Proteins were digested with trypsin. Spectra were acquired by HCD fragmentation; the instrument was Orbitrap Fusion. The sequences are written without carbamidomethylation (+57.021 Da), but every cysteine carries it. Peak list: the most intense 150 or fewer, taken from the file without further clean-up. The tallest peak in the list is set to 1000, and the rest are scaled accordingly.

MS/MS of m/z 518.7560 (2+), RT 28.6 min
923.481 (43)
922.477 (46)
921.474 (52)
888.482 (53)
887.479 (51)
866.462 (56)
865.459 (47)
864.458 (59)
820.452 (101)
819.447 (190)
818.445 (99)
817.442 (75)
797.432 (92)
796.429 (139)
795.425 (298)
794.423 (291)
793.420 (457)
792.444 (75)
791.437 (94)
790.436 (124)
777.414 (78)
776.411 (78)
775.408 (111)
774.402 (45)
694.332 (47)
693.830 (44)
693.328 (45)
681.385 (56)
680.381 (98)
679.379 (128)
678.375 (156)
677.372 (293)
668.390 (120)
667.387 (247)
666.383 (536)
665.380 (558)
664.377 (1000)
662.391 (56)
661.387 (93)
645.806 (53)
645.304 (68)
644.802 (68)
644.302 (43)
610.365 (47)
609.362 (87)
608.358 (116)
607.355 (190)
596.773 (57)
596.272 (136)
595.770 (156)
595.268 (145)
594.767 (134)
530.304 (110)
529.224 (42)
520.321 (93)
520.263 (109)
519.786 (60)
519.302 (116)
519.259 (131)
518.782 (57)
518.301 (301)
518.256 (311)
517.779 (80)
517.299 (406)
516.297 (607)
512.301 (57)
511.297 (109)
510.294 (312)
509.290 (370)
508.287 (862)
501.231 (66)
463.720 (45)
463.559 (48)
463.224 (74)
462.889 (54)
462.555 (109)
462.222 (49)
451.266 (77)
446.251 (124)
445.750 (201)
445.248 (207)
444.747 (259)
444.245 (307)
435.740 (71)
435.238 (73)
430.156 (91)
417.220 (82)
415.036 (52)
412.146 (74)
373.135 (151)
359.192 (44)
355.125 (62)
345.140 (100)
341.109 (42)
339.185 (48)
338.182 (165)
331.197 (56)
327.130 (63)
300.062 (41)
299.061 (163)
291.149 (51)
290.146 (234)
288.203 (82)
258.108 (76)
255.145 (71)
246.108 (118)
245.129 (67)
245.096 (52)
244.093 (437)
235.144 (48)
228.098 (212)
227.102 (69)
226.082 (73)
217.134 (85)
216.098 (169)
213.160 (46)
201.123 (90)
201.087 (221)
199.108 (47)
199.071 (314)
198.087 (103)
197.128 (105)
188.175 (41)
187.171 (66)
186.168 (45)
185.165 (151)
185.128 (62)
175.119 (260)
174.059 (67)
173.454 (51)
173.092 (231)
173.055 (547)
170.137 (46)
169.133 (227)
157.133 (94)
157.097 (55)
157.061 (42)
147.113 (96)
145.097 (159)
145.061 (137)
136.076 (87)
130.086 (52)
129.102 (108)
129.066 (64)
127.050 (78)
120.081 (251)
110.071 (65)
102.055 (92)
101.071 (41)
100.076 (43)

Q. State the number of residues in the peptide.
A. Its length is 10 residues.

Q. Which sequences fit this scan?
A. N[+0.9840]GAEGVGLYR
Match probability: 0.99

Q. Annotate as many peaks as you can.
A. [(102.055, "imm E"), (136.076, "imm Y"), (145.061, "a2"), (173.055, "b2"), (174.059, "b2 M+1"), (175.119, "y1"), (216.098, "a3"), (226.082, "b3-H2O"), (244.093, "b3"), (245.096, "b3 M+1"), (258.108, "internal GAE"), (338.182, "y2"), (339.185, "y2 M+1"), (345.140, "a4"), (355.125, "b4-H2O"), (373.135, "b4"), (412.146, "b5-H2O"), (430.156, "b5"), (451.266, "y3"), (501.231, "a6"), (508.287, "y4"), (509.290, "y4 M+1"), (529.224, "b6"), (607.355, "y5"), (608.358, "y5 M+1"), (609.362, "y5 M+2"), (610.365, "y5 M+3"), (664.377, "y6"), (665.380, "y6 M+1"), (775.408, "y7-H2O"), (776.411, "y7-H2O M+1"), (777.414, "y7-H2O M+2"), (793.420, "y7"), (794.423, "y7 M+1"), (795.425, "y7 M+2"), (796.429, "y7 M+3"), (864.458, "y8"), (865.459, "y8 M+1"), (921.474, "y9"), (922.477, "y9 M+1"), (923.481, "y9 M+2")]

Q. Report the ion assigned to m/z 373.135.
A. m/z 373.135 is b4: the first 4 residues (NGAE), charge 1+.